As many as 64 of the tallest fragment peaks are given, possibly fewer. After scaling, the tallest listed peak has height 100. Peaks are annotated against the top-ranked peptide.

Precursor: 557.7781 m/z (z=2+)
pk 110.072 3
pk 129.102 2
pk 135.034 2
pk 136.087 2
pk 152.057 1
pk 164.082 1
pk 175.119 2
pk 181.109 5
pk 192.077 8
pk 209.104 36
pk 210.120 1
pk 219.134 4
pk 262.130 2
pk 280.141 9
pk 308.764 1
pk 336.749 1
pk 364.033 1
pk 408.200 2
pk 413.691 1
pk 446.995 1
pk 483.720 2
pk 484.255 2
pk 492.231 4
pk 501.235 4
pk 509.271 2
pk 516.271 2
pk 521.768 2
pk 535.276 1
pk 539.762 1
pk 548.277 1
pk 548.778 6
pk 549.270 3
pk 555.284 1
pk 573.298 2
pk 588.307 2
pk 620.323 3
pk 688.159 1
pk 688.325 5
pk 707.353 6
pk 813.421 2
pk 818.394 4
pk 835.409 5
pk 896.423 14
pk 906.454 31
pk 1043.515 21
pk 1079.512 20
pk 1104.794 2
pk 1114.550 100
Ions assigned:
- 219.13: y2 +SL
- 620.32: y6
- 707.35: y7 +S
- 835.41: y8 +Q
- 906.45: y9 +A
- 1043.52: y10 +H
- 209.10: b2 +AH
- 280.14: b3 +A
- 408.20: b4 +Q
- 896.42: b9
- 492.23: b10^2 +S
- 516.27: y5-NH3
- 818.39: y8-NH3
- 262.13: b3-H2O
- 483.72: b10-NH3^2
- 181.11: a2
- 548.78: parent-H2O^2
- 549.27: parent-NH3^2
- 1114.55: parent
- 110.07: imm H
Best hit: AHAQSSKADSL (high)
PTMs: none
Chemical formula: C45H75N15O18
Theoretical neutral mass: 1113.5415 Da
Share of listed intensity explained: 78%
Cleavages seen: 7 of 10
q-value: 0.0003
Precursor neutral mass: 1113.542 Da

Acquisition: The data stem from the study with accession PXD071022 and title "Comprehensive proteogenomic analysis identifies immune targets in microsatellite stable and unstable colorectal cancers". The sample comes from Homo sapiens. Sample details: material: primary tumor tissue (colon); clinical group: colorectal adenocarcinoma; extract: HLA class I peptides (W6/32 immunoprecipitation). The peptides were analyzed without enzymatic digestion. The data come from Orbitrap Ascend.